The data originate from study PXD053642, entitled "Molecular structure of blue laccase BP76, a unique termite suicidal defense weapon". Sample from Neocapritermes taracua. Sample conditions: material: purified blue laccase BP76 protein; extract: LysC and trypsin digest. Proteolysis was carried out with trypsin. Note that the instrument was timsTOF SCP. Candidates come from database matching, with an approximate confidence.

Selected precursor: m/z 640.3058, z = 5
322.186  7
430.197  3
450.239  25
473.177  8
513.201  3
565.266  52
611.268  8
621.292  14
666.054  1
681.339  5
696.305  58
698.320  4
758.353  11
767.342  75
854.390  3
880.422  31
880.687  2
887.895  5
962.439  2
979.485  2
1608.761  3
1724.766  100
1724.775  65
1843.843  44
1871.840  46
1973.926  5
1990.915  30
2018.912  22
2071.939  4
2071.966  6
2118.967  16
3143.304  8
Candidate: VTPASDLHHPFHLHGYDFFVIAMDQFR
Certainty: good
Not ruled out: none found
Chemical formula: C150H209N39O38S; Calculated mass: 3196.5341 Da; Bond coverage: 9 of 26; Observed mass: 3196.493 Da; Cleavage: one end was not made by the enzyme
Peak annotations: 322.19 y2 | 450.24 y3 | 565.27 y4 | 621.29 int. PASDLH | 696.31 y5 | 767.34 y6 | 880.42 y7 | 979.49 y8 | 1608.76 y13 | 2071.97 b18